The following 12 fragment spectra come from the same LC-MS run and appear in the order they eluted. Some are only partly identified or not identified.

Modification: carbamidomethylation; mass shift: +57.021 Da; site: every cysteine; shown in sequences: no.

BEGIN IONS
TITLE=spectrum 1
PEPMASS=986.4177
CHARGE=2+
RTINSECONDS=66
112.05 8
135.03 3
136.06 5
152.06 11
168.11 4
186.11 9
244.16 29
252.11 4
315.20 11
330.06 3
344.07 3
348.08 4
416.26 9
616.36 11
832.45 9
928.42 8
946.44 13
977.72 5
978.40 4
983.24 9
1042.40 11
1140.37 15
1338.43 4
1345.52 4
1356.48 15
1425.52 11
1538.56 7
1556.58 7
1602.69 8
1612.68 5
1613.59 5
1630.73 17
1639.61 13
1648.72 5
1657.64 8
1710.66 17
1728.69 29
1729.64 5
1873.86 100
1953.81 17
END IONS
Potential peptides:
- (+42.01)-ASENNGS(+79.97)RSDSESITAPK 40%
- (+42.01)-ASENNGSRS(+79.97)DSESITAPK 35%
- (+42.01)-AS(+79.97)ENNGSRSDSESITAPK 15%
Fragment annotation under the best match: y2 at 244.16 | y3 at 315.20 | y4 at 416.26 | y6 at 616.36 | y8 at 832.45 | b10-H3PO4 at 1042.40 | b10 at 1140.37 | b12-H2O at 1338.43 | b13-H3PO4 at 1345.52 | b12 at 1356.48 | b13-H2O at 1425.52 | b14-H2O at 1538.56 | b14 at 1556.58 | b16-H3PO4 at 1630.73 | b15-H2O at 1639.61 | b15 at 1657.64 | b16-H2O at 1710.66 | b16 at 1728.69

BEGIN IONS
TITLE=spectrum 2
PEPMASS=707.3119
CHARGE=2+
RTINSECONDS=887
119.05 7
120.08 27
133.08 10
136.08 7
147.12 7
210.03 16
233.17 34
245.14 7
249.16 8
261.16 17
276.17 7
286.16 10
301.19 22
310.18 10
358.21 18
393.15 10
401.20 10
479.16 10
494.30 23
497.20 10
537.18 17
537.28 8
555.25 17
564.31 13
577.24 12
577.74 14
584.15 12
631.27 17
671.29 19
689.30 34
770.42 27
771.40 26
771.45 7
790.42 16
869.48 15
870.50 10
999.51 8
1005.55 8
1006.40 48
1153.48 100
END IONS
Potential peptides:
- FLIY(+79.97)EYM(+15.99)PNK 75%
- FLIYEY(+79.97)M(+15.99)PNK 15%
Fragment annotation under the best match: Imm-F at 120.08 | a2 at 233.17 | b2 at 261.16 | y3 at 358.21 | y8++ at 577.24 | y8++ isotope at 577.74 | b8 at 1153.48

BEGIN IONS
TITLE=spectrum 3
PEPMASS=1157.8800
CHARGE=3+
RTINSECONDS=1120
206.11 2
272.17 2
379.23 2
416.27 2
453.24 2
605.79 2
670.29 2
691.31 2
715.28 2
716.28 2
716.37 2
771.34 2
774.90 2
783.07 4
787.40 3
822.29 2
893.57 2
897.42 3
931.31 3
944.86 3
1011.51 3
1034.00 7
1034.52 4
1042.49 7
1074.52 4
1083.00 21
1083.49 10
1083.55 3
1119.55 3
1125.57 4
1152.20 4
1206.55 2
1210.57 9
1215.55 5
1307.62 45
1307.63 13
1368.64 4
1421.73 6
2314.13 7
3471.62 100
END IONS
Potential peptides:
- S(+79.97)PEHALFTKPVYDQTEQLPPAPWETQEPR 80%
- SPEHALFTKPVYDQT(+79.97)EQLPPAPWETQEPR 5%
- none of these 15%
Fragment annotation under the best match: y2 at 272.17 | LPPA internal at 379.23 | y10++ at 605.79 | b6 at 715.28 | y13++ at 774.90 | y17++ at 1011.51 | b18-H3PO4++ at 1034.00 | b18-H3PO4++ isotope at 1034.52 | y8 at 1042.49 | b18-NH3++ at 1074.52 | b18++ at 1083.00 | b18++ isotope at 1083.49 | precursor-NH3+++ at 1152.20 | b21-H2O++ at 1206.55 | y10 at 1210.57 | b21++ at 1215.55 | y11 at 1307.63 | precursor at 3471.62

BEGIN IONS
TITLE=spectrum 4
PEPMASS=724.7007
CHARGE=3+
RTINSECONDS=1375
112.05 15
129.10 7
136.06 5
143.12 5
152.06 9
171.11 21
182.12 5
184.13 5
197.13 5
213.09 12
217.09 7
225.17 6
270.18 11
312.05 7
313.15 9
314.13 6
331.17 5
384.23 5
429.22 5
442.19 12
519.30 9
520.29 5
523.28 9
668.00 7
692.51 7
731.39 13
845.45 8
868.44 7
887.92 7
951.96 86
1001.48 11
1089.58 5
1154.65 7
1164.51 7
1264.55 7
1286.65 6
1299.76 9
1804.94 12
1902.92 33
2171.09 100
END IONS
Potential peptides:
- VAVPDTQPLSNPPRT(+79.97)PM(+15.99)KK 70%
- VAVPDTQPLS(+79.97)NPPRTPM(+15.99)KK 15%
Fragment annotation under the best match: y1-H2O at 129.10 | a2 at 143.12 | b2 at 171.11 | b3 at 270.18 | PDTQ internal at 442.19 | y4 at 519.30 | y4 isotope at 520.29 | y17+++ at 668.00 | y12++ at 731.39 | y16++ at 951.96 | y17++ at 1001.48 | y9 at 1164.51 | y16-H3PO4 at 1804.94 | y16 at 1902.92

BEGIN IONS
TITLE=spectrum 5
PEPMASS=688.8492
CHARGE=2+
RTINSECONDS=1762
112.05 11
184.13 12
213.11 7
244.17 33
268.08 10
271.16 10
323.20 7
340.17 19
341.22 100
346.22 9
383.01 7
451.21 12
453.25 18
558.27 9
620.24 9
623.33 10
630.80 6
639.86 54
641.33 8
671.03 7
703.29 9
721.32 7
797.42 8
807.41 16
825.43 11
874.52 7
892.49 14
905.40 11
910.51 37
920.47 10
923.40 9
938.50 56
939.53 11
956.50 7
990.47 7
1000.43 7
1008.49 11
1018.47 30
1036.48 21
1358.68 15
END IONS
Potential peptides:
- RNS(+79.97)ISTPSLPPK 95%
Residues whose order the peaks leave open: R1-N2, I4-S8, P11-K12
Fragment annotation: y2 at 244.17 | b2 at 271.16 | y3-H2O at 323.20 | b3-H3PO4 at 340.17 | y3 at 341.22 | b4-H3PO4 at 453.25 | b10-H2O++ at 558.27 | b5-H2O at 620.24 | precursor-H3PO4++ at 639.86 | b6-H3PO4 at 641.33 | b6-H2O at 721.32 | b8-H3PO4 at 825.43 | b8-H2O at 905.40 | b8 at 923.40 | b9-H3PO4 at 938.50 | y9 at 939.53 | a9 at 1008.49 | b9-H2O at 1018.47 | b9 at 1036.48

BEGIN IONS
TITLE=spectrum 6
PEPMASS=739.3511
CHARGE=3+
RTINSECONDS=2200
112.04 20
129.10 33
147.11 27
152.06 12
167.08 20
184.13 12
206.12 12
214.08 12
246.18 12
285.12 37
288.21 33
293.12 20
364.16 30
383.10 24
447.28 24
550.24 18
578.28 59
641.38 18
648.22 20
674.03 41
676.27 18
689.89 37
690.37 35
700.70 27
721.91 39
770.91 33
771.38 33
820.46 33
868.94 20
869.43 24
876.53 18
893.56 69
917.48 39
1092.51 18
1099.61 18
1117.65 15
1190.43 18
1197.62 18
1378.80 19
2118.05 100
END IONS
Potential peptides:
- ASGS(+79.97)PPVPVM(+15.99)HS(+79.97)PPRPVTVK 60%
- AS(+79.97)GSPPVPVM(+15.99)HS(+79.97)PPRPVTVK 30%
Fragment annotation under the best match: y1-H2O at 129.10 | y1 at 147.11 | y2 at 246.18 | b4-H3PO4 at 285.12 | b4 at 383.10 | y8++ at 447.28 | b7-H3PO4 at 578.28 | PVM(+15.99)HS(+79.97) internal at 648.22 | b7 at 676.27 | y13-H3PO4++ at 721.91 | y13++ at 770.91 | y15++ at 868.94 | y15++ isotope at 869.43 | y8-NH3 at 876.53 | y8 at 893.56 | y16++ at 917.48 | y10-H3PO4 at 1099.61 | y10 at 1197.62

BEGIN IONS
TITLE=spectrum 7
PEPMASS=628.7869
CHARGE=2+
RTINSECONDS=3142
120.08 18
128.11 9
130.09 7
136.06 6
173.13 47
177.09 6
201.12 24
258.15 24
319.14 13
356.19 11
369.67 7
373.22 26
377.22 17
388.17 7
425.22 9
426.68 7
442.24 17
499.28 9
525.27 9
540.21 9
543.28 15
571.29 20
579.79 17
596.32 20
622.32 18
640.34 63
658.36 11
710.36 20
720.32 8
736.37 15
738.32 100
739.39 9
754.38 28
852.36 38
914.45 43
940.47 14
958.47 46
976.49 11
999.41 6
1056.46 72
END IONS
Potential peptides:
- SIGFNPTS(+79.97)PTR 98%
Residues whose order the peaks leave open: S1-I2, P6-T7, P9-R11
Fragment annotation: Imm-F at 120.08 | a2 at 173.13 | b2 at 201.12 | b3 at 258.15 | GFN internal at 319.14 | y3-NH3 at 356.19 | y6++ at 369.67 | y3 at 373.22 | y7++ at 426.68 | y4-H3PO4 at 442.24 | y4 at 540.21 | y5-H3PO4 at 543.28 | precursor-H3PO4++ at 579.79 | y6-H3PO4 at 640.34 | y6-H2O at 720.32 | y6 at 738.32 | y7-H3PO4 at 754.38 | y7 at 852.36 | y9-H3PO4 at 958.47 | y8 at 999.41 | y9 at 1056.46

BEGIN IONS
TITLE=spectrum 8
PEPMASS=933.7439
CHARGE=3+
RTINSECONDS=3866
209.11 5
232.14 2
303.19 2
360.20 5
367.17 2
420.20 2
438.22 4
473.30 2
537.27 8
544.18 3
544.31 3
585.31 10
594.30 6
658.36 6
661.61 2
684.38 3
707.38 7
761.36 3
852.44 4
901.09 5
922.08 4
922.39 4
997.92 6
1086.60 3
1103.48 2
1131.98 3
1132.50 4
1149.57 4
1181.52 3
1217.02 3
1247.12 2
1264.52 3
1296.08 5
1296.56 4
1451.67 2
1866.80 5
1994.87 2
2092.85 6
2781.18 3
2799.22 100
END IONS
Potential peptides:
- AHGTAVGLPSEDDMGNS(+79.97)EVGHNALGAGR 90%
- AHGTAVGLPS(+79.97)EDDMGNSEVGHNALGAGR 5%
Residues whose order the peaks leave open: A1-H2, G3-T4, P9-V19, G20-H21, G27-R28
Fragment annotation under the best match: b2 at 209.11 | y2 at 232.14 | y3 at 303.19 | y4 at 360.20 | b4 at 367.17 | b5-H2O at 420.20 | b5 at 438.22 | y5 at 473.30 | b6 at 537.27 | y6 at 544.31 | b7 at 594.30 | y7 at 658.36 | b8 at 707.38 | y9 at 852.44 | precursor-H3PO4+++ at 901.09 | y20-H3PO4++ at 997.92 | y21++ at 1103.48 | y22++ at 1131.98 | y23-H3PO4++ at 1132.50 | y12-H3PO4 at 1149.57 | y23++ at 1181.52 | y24++ at 1217.02 | y26-H3PO4++ at 1247.12 | y26++ at 1296.08 | y15-H3PO4 at 1451.67 | y20-H3PO4 at 1994.87 | y20 at 2092.85 | precursor at 2799.22

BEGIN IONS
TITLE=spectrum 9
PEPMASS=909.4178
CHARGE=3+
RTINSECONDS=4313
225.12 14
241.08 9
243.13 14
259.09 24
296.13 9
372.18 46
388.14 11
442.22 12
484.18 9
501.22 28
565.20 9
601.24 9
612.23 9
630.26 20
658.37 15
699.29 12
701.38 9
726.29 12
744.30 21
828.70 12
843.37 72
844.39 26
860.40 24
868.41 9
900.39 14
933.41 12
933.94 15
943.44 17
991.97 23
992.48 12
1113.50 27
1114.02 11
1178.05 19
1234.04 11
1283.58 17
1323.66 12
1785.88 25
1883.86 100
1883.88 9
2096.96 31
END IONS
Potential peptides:
- (+42.01)-SIEEENVPTTVDSGAADTTVKS(+79.97)PEK 90%
Residues whose order the peaks leave open: S1-I2, P8-S13, G14-T18, T19-K25
Fragment annotation: b2-H2O at 225.12 | EE-H2O internal at 241.08 | b2 at 243.13 | EE internal at 259.09 | b3 at 372.18 | EEE internal at 388.14 | y4-H3PO4 at 442.22 | b4 at 501.22 | b5 at 630.26 | b6-H2O at 726.29 | b6 at 744.30 | y23+++ at 828.70 | b7 at 843.37 | y7 at 868.41 | y18-H2O++ at 933.41 | y18-NH3++ at 933.94 | y19++ at 991.97 | y19++ isotope at 992.48 | y21++ at 1113.50 | y22++ at 1178.05 | y23-NH3++ at 1234.04 | y12 at 1283.58 | y18-H3PO4 at 1785.88 | y18 at 1883.86 | y20 at 2096.96

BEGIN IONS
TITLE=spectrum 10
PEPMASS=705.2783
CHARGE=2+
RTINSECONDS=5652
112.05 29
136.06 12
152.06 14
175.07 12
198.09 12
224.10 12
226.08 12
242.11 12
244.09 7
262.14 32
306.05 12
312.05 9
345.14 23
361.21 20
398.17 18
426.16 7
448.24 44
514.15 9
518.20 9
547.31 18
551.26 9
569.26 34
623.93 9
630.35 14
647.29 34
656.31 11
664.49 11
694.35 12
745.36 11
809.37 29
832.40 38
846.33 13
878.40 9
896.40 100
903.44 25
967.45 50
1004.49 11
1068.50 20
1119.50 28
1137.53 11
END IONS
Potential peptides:
- SSS(+79.97)TASDM(+15.99)VSVDK 90%
Residues whose order the peaks leave open: D12-K13
Fragment annotation: b2 at 175.07 | b3-H3PO4 at 244.09 | y2 at 262.14 | b4-H3PO4 at 345.14 | y3 at 361.21 | y4 at 448.24 | b5 at 514.15 | y5 at 547.31 | y11-H3PO4++ at 569.26 | y6-CH4SO at 630.35 | precursor-H3PO4++ at 656.31 | y6 at 694.35 | y7-CH4SO at 745.36 | y7 at 809.37 | y8-CH4SO at 832.40 | y8-H2O at 878.40 | y8 at 896.40 | y9-CH4SO at 903.44 | y9 at 967.45 | y10-CH4SO at 1004.49 | y10 at 1068.50 | y11-H3PO4 at 1137.53

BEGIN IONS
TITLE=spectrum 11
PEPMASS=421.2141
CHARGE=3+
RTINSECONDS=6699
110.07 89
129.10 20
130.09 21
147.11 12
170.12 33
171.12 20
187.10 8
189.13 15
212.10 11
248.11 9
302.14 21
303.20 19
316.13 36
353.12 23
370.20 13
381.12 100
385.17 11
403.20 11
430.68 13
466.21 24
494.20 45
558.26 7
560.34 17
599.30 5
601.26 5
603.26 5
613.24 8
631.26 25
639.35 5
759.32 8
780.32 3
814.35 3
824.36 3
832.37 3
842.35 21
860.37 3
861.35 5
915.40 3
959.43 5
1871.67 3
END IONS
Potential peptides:
- EDKEEDIKQK 60%
- none of these 40%
Fragment annotation: y1-H2O at 129.10 | y1-NH3 at 130.09 | y1 at 147.11 | b5++ at 316.13 | b9++ at 558.26 | a5 at 603.26 | b5-H2O at 613.24 | b5 at 631.26 | b7-NH3 at 842.35

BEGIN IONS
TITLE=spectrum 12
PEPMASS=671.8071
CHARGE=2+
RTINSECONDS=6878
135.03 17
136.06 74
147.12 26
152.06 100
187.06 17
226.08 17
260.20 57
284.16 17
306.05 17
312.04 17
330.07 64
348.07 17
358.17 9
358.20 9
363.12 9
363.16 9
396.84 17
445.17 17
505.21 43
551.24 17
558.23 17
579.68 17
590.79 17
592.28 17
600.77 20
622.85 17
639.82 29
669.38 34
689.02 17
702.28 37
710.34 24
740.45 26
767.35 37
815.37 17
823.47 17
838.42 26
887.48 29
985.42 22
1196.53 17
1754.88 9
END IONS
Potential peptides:
- AASQM(+15.99)AGS(+79.97)PSVLK 65%
- AASQM(+15.99)AGSPS(+79.97)VLK 30%
Fragment annotation under the best match: y1 at 147.12 | y2 at 260.20 | PSV internal at 284.16 | b4 at 358.17 | b5 at 505.21 | b6-H2O at 558.23 | y11-NH3++ at 592.28 | y11++ at 600.77 | precursor-CH4SO++ at 639.82 | y7-H3PO4 at 669.38 | b8-H3PO4 at 702.28 | y6 at 710.34 | y8-H3PO4 at 740.45 | y7 at 767.35 | y8 at 838.42 | y9-H3PO4 at 887.48 | y9 at 985.42 | b12 at 1196.53

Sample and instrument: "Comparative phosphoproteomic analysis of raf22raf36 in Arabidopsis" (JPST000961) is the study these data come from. In terms of species, the sample is from Arabidopsis thaliana. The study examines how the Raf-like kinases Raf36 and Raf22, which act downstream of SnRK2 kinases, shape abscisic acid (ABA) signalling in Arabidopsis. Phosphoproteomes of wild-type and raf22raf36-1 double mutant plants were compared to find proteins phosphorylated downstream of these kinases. The proteins had been digested by trypsin. Instrument | TripleTOF 5600.